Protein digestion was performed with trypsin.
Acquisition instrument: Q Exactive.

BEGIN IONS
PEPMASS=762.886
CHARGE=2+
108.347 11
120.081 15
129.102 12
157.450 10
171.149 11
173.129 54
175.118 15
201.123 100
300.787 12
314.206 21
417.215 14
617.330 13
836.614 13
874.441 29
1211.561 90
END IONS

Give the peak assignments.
[(173.129, "a_2"), (175.118, "y_1"), (201.123, "b_2"), (314.206, "b_3"), (417.215, "y_3"), (617.330, "y_5"), (874.441, "y_7"), (1211.561, "y_10")]

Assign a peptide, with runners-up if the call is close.
SLISSYEQSLNQR, 99%

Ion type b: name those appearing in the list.
b2 and b3.

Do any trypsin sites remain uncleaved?
Missed cleavages: none.

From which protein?
Sensor histidine kinase WalK (walK, Q45614), residues 40 to 52.

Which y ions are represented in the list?
y1, y3, y5, y7 and y10.